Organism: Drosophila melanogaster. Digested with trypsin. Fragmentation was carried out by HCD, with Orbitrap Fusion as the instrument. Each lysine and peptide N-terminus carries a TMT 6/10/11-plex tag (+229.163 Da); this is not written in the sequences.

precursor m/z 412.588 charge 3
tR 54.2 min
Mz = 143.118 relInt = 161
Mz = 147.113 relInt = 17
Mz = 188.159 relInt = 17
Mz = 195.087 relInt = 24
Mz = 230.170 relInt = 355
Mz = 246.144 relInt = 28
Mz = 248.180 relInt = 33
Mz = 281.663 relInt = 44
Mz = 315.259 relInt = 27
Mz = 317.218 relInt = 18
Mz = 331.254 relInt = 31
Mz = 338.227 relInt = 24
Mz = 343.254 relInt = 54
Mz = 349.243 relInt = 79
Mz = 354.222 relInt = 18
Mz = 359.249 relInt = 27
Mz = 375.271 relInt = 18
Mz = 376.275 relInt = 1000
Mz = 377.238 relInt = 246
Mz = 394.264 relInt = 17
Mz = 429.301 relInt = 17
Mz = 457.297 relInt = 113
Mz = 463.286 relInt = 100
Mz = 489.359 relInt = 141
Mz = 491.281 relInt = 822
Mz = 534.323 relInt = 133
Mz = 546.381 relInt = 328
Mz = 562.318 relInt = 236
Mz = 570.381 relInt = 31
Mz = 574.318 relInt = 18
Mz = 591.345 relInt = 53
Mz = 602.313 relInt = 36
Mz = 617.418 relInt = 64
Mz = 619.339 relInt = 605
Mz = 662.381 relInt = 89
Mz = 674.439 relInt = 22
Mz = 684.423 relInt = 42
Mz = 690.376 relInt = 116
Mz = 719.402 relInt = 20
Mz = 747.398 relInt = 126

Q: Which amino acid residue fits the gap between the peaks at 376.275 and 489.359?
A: gap=113.084; residue=leucine or isoleucine (L/I); residue mass=113.084

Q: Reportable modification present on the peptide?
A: No, none to report.

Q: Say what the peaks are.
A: 376.275 (y1 +K) | 489.359 (y2 +L) | 546.381 (y3 +G) | 617.418 (y4 +A) | 674.439 (y5 +G) | 377.238 (b1 +F) | 491.281 (b2 +N) | 562.318 (b3 +A) | 619.339 (b4 +G) | 690.376 (b5 +A) | 747.398 (b6 +G) | 359.249 (y1-NH3) | 602.313 (b4-NH3) | 349.243 (a1) | 463.286 (a2) | 534.323 (a3) | 591.345 (a4) | 662.381 (a5) | 719.402 (a6) | 230.170 (tag ion)

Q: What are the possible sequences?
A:
1) FNAGAGLK, 0.99

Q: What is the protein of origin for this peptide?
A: Obg-like ATPase 1 (CG1354, Q8SWU7), residues 385 to 392 (other genes whose proteins hold it: 2).

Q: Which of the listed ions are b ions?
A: b1, b2, b3, b4, b5 and b6.